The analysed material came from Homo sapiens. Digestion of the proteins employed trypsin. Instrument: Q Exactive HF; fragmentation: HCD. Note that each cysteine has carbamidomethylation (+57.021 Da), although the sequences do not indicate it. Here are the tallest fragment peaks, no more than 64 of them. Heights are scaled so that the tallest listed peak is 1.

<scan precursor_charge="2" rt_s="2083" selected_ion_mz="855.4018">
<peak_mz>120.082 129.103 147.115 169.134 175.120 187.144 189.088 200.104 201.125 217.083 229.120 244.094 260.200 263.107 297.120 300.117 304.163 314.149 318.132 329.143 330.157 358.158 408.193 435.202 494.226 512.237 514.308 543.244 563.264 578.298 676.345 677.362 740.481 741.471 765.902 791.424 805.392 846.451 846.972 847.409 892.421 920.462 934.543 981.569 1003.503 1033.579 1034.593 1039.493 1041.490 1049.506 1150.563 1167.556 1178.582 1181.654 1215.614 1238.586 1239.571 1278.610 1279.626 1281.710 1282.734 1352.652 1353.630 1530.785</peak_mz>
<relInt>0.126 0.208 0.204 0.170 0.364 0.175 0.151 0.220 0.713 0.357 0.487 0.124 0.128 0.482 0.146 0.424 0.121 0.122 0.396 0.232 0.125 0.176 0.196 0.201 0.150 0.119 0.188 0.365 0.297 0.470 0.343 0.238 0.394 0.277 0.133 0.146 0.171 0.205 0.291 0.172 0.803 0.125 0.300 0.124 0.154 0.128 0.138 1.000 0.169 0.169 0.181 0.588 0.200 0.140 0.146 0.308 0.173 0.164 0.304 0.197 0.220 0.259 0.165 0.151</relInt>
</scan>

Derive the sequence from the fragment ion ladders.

The precursor ion at m/z 855.4018 carries charge 2+, so its neutral mass is 1708.789 Da.

y ladder, read from the C-terminal end, beginning with water plus a proton (19.018):
y1 175.120: +156.102 = R
y2 304.163: +129.043 = E
y3 435.202: +131.039 = M
y4 563.264: +128.062 = Q
y5 676.345: +113.081 = L/I
y6 805.392: +129.047 = E
y7 892.421: +87.029 = S
y8 1039.493: +147.072 = F
y9 1167.556: +128.063 = Q
y10 1238.586: +71.030 = A
Whole peptide (MH+) minus the last y ion: 471.21 = a gap that this step does not resolve

With a proton (1.007) as the starting point, the b ladder from the N-terminus reads:
b2 229.120: +228.113 = a gap that fits D + L/I, or E + V, or M + P (order open)
b3 358.158: +129.038 = E
b5 543.244: +185.086 = a gap that fits A + N, or G + Q (order open)

Between the cleavages of b 358.158 and y 1238.586, by the precursor mass: 114.06 = N

Combined: (228.113 Da)ENAQFSELQMER. These steps give only the mass of each gap. L = Leu or Ile.

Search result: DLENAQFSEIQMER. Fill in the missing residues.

228.113 = DL (calculated 228.111)
Total: 1708.773 Da calculated, 1708.789 Da from the precursor.

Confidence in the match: near certain
Fragment annotation:
* 1039.49 = y8
* 892.42 = y7
* 201.13 = a2
* 1167.56 = y9
* 229.12 = b2
* 543.24 = b5
* 175.12 = y1
* 676.35 = y5
* 1238.59 = y10
* 563.26 = y4
* 1352.65 = y11
* 435.20 = y3
* 358.16 = b3
* 805.39 = y6
* 120.08 = immonium F
* 314.15 = int NAQ
* 304.16 = y2